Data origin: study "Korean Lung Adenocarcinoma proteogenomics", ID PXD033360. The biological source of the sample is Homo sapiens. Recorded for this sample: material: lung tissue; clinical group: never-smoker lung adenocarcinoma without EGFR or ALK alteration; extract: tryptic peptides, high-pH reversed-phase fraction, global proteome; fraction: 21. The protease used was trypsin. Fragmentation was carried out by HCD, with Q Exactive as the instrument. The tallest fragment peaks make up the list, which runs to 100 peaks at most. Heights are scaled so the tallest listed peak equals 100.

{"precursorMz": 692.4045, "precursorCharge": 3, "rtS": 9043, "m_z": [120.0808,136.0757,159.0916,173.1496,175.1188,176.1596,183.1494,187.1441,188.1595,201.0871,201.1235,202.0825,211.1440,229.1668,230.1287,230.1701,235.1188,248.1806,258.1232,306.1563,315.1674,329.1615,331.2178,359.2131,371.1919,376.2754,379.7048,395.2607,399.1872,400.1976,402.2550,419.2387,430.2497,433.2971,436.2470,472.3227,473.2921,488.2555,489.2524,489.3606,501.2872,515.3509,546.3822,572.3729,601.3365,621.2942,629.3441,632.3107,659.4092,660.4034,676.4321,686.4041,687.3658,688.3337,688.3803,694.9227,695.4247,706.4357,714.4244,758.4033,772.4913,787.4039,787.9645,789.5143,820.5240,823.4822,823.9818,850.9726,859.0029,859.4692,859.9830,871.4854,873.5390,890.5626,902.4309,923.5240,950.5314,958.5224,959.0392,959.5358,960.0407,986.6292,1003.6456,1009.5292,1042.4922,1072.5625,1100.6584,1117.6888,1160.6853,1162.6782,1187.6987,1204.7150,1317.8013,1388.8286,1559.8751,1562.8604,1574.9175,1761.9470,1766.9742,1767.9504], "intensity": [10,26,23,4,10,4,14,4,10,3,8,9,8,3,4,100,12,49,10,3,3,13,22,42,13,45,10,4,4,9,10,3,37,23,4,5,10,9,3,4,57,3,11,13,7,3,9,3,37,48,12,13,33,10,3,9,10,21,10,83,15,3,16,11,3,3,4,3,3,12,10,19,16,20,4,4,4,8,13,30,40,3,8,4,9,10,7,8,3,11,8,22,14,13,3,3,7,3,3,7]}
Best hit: [TMT6plex]-EAAWAISNLTISGRK[TMT6plex]
Match confidence: 99%
Modified residues: a TMT 6/10/11-plex tag on the N-terminus and a TMT 6/10/11-plex tag on K15
Molecular formula: C87[13C]8H157N23[15N]2O26
Explained intensity: 60%
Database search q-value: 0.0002
Measured neutral mass: 2074.192 Da
Residues whose order the peaks leave open: S12-R14
Fragment matches: imm. W 159.0916, int IS 201.1235, int SN 202.0825, int AW-CO 230.1287, intact tag 230.1701, int AW 258.1232, int ISN 315.1674, int AAW 329.1615, a1 331.2178, b1 359.2131, y1 376.2754, y5++ 395.2607, int AAWA 400.1976, a2 402.2550, b2 430.2497, a3 473.2921, b3 501.2872, y2-NH3 515.3509, y3-NH3 572.3729, y10++ 659.4092, y4 676.4321, precursor-H2O+++ 686.4041, b4 687.3658, y11++ 694.9227, y11++ isotope 695.4247, b5 758.4033, y5-NH3 772.4913, y12++ 787.9645, y5 789.5143, y13++ 823.4822, y13++ isotope 823.9818, y14++ 859.0029, b6 871.4854, y6-NH3 873.5390, y6 890.5626, b7 958.5224, y7 1003.6456, b8 1072.5625, y8-NH3 1100.6584, y8 1117.6888, y9-NH3 1187.6987, y9 1204.7150, y10 1317.8013, y12 1574.9175